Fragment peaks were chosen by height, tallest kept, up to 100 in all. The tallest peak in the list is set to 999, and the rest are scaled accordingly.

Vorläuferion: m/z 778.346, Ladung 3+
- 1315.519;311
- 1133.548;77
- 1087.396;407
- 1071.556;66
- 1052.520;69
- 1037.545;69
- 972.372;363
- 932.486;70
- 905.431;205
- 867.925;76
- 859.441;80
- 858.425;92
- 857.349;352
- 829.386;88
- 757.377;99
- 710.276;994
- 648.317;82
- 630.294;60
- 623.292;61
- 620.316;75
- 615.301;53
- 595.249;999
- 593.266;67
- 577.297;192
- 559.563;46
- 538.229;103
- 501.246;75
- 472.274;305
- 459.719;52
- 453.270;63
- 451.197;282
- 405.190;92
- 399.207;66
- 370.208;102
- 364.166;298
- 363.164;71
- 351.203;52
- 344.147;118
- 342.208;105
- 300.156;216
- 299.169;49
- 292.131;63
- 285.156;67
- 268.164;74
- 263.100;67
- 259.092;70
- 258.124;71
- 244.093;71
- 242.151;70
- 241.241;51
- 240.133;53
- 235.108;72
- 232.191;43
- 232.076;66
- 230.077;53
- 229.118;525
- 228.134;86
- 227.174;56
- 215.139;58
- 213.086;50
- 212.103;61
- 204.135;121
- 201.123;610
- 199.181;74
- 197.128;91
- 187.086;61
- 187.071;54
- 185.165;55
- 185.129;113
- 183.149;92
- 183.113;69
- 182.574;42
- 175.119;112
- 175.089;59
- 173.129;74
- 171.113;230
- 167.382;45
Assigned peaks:
b2: 171.113
internal LA: 185.129
internal LD-28: 201.123
y2: 204.135
internal LD: 229.118
internal DF-28: 235.108
b3: 242.151
internal WA: 258.124
internal DF: 263.100
b4: 299.169
internal ALD: 300.156
internal DLD: 344.147
y3: 364.166
b5: 370.208
internal FWA: 405.190
y4: 451.197
b6: 501.246
y5: 538.229
y6: 595.249
b7: 648.317
y7: 710.276
y8: 857.349
b9: 905.431
y9: 972.372
y10: 1087.396
b11: 1133.548
y12: 1315.519
Matches: {"GLAGAMFWALDLDDFDGSSC[+57.0215]GK": 0.99}
Elemental formula: C102H149N25O34S2
Theoretical neutral mass: 2332.0140 Da
Backbone bonds with an ion: 18 of 21
Protein: GH18 domain-containing protein (NEMVEDRAFT_v1g177213, A7RFM3)
Location: 355-376
Protein's organism: Nematostella vectensis
Order not shown by the fragments: G1-L2, W8-A9, G21-K22

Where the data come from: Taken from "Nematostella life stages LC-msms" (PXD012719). Source species: Nematostella vectensis. The sample was digested using trypsin. The instrument in this experiment was Q Exactive. Note that fragments of known charge are reported as if singly charged.